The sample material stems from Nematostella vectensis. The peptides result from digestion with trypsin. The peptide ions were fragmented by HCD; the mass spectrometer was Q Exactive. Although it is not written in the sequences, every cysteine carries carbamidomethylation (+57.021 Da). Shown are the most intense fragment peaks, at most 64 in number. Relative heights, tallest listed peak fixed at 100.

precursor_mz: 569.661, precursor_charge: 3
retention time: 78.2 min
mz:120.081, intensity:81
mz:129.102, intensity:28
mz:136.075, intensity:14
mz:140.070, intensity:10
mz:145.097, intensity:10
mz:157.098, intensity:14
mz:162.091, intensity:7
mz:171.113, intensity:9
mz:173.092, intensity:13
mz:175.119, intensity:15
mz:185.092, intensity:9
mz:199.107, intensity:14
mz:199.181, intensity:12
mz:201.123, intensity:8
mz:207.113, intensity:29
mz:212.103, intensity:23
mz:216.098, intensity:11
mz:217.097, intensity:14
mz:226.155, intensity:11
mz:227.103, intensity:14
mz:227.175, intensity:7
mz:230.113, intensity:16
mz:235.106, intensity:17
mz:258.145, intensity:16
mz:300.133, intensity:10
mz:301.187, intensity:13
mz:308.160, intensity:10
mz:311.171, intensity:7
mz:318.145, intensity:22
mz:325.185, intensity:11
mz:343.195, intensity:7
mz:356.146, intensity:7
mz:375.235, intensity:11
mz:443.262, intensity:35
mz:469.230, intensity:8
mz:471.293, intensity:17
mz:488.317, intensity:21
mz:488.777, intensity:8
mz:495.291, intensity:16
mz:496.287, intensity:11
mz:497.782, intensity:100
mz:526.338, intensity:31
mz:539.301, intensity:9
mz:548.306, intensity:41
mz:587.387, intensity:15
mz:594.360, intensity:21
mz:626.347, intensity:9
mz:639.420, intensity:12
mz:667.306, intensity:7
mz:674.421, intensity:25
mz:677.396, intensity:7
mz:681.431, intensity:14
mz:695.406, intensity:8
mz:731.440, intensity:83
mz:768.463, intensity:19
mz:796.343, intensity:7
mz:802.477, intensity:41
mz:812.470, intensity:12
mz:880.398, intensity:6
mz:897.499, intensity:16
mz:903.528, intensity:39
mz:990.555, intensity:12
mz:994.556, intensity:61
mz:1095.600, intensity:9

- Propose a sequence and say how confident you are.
  QTLLGVTPEELPKGPK
Conf.: 0.99

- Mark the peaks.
  y3: 301.187
y5: 526.338
y6: 639.420
y7: 768.463
y8: 897.499
y9: 994.556
y9^2: 497.782
y10: 1095.600
y10^2: 548.306
y12^2: 626.347
b2: 230.113
b3: 343.195
y1-18: 129.102
y2-18: 226.155
y9-18^2: 488.777
y10-18^2: 539.301
b2-18: 212.103
b3-18: 325.185
b5-18: 495.291
b6-18: 594.360
b7-18: 695.406
int. GVT: 258.145
int. PEE: 356.146
int. PEEL: 469.230